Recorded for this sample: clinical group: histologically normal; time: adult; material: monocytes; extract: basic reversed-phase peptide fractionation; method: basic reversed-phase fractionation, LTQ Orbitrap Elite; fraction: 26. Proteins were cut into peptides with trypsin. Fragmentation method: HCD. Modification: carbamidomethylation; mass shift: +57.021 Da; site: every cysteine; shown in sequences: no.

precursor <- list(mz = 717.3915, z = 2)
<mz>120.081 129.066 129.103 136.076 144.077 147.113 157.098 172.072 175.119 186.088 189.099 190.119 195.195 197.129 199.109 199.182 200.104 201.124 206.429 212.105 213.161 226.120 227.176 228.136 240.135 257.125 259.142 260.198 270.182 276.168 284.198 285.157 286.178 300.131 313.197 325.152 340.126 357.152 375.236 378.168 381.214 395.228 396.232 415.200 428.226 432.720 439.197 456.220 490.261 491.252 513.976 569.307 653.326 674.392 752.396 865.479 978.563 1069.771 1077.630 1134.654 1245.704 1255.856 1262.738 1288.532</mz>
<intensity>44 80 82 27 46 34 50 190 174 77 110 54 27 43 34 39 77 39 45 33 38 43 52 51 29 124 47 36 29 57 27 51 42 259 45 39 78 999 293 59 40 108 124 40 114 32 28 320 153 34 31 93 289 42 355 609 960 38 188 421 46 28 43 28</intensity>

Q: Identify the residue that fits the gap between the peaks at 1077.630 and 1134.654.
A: The distance between the peaks is 57.024, which fits the residue mass of glycine (G), 57.021.

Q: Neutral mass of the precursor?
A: With 1.00728 as the proton mass, (m/z − 1.00728) × 2 = 1432.768 Da.

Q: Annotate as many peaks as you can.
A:
* 175.119 = y1
* 276.168 = y2
* 375.236 = y3
* 490.261 = y4
* 653.326 = y5
* 752.396 = y6
* 865.479 = y7
* 978.563 = y8
* 1077.630 = y9
* 1134.654 = y10
* 172.072 = b2
* 300.131 = b3
* 357.152 = b4
* 456.220 = b5
* 569.307 = b6
* 259.142 = y2-NH3
* 340.126 = b4-NH3
* 439.197 = b5-NH3
* 144.077 = a2
* 428.226 = a5
* 129.103 = GV-CO internal
* 157.098 = GV internal
* 186.088 = QG internal
* 199.182 = IL-CO internal
* 200.104 = AQ internal
* 201.124 = VT internal
* 213.161 = VI internal
* 227.176 = IL internal
* 257.125 = AQG internal
* 270.182 = GVI internal
* 285.157 = QGV internal
* 378.168 = VYD internal
* 491.252 = LVYD internal
* 136.076 = imm(Y)

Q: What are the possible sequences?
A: [Carbamyl]-GAQGVILVYDVTR (high)

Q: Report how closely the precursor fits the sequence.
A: The error is +0.7 ppm, given a calculated m/z of 717.3910.

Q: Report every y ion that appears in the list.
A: y1, y2, y3, y4, y5, y6, y7, y8, y9 and y10.

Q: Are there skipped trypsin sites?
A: No missed cleavages.